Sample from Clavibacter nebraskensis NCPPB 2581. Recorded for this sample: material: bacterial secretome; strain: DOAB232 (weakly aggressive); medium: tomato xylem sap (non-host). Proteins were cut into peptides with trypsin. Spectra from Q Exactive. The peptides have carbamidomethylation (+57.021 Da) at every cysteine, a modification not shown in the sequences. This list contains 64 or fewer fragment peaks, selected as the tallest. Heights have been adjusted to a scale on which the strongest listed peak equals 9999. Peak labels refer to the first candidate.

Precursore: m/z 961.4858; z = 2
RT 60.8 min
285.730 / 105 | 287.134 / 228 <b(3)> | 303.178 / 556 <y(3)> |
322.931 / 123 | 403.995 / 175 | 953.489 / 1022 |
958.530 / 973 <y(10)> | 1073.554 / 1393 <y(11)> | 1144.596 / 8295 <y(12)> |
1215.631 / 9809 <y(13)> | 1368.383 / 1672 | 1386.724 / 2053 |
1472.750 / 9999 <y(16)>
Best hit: QSAYSGLAADAATLLADGAR [probable]
Modifications: none
Molecular formula: C81H132N24O30
Monoisotopic mass: 1920.9541 Da
Error: +1.5 ppm
Matched intensity: 86%
Bond coverage: 7 of 19
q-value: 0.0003
Protein: Conserved secreted protein (CMN_00308, A0AAI8ZG29)
Position in protein: 455-474
Residues the ladder does not order: Q1-A3, S5-L7, A11-D17, G18-R20